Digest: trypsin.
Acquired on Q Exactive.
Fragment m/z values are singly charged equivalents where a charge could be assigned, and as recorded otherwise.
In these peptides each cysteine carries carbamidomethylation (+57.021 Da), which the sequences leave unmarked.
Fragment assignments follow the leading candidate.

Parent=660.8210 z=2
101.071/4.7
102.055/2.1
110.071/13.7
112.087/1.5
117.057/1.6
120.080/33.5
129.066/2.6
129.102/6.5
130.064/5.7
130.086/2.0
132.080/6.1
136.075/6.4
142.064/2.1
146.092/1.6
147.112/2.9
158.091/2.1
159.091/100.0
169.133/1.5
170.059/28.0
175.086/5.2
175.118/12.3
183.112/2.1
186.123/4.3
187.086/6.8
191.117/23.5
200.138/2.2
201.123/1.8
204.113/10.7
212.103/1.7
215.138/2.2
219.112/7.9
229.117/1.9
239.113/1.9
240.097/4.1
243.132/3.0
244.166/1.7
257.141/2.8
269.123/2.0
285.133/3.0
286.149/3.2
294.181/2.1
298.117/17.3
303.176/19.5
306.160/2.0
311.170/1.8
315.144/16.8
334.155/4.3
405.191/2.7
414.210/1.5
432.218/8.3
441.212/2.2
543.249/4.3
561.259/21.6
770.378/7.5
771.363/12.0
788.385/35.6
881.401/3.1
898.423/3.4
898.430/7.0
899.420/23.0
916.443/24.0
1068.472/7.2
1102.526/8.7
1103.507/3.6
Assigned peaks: y1 = 175.118, y2 = 303.176, y3 = 432.218, y4 = 561.259, y6 = 788.385, y7 = 916.443, y8 = 1102.526, b2 = 219.112, b3 = 405.191, y1-NH3 = 158.091, y2-NH3 = 286.149, y3-H2O = 414.210, y4-H2O = 543.249, y6-H2O = 770.378, y6-NH3 = 771.363, y7-H2O = 898.430, y7-NH3 = 899.420, a2 = 191.117, internal VE-CO = 201.123, internal VE = 229.117, internal FW-CO = 306.160, internal WQ = 315.144, internal FW = 334.155, Q immonium = 101.071, E immonium = 102.055, R-NH3 immonium = 112.087, F immonium = 120.080, W immonium = 159.091
Matches:
  AFWQQVEEQR	firm
PTMs: none
Chemical formula: C59H85N17O18
Monoisotopic mass: 1319.6258 Da
Mass error: +1.2 ppm
Explained intensity: 69%
Bonds covered: 7 of 9
Precursor neutral mass: 1319.627 Da
Residues the ladder does not order: A1-F2, Q5-V6